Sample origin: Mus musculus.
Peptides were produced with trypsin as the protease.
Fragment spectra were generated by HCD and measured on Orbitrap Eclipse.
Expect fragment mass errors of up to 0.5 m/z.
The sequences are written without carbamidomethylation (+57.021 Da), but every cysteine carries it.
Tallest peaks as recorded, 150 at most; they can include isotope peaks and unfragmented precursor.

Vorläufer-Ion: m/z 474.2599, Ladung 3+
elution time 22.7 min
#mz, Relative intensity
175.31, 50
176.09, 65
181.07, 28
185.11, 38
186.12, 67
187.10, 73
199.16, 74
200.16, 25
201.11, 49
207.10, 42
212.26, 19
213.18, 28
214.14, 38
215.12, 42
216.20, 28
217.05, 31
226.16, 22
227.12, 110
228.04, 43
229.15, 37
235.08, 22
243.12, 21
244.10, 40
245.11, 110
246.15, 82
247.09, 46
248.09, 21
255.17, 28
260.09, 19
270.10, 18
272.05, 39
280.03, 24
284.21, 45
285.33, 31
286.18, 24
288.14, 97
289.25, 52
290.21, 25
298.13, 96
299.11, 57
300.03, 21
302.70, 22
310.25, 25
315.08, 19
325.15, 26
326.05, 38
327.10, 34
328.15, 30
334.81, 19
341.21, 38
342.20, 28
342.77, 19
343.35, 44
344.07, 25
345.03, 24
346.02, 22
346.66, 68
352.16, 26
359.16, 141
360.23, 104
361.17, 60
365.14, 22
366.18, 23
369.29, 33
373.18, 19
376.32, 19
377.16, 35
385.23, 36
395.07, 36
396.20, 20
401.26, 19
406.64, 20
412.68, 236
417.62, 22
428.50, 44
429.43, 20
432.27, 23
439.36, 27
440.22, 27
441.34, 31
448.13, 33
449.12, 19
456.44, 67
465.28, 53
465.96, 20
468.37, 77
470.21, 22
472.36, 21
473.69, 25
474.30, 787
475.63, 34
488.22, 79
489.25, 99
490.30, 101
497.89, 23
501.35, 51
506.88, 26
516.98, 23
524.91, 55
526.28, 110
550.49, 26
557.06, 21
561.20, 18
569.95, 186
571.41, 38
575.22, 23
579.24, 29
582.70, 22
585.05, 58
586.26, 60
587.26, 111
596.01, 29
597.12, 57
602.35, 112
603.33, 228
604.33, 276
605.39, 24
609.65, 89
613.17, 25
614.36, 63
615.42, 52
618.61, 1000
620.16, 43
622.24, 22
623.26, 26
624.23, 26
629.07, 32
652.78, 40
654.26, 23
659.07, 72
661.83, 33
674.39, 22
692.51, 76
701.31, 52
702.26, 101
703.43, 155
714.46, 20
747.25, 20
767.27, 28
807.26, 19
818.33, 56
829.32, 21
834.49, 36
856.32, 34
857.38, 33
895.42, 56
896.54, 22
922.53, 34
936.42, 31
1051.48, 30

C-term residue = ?
The residue is arginine (R).

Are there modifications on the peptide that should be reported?
None to report.

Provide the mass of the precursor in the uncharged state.
It comes to 1419.758 Da, via (m/z − 1.00728) × 3.

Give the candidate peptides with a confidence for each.
NAPSRPPSIQTPR
Conf.: 0.99

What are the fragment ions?
* 186.12 = b_2
* 412.68 = y_11+++
* 501.35 = y_4
* 526.28 = b_5 or y_9++
* 569.95 = y_10++
* 614.36 = y_5
* 618.61 = y_11++
* 623.26 = b_6
* 701.31 = y_6
* 895.42 = y_8
* 896.54 = y_8 isotope

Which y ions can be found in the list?
y4, y5, y6, y8, y10 and y11.

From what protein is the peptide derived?
ATPase MORC2A (Morc2a, Q69ZX6), residues 623 to 635.

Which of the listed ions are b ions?
b2 and b6.

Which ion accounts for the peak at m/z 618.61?
The signal at m/z 618.61 is annotated y_11++: the last 11 residues (PSRPPSIQTPR), charge 2+.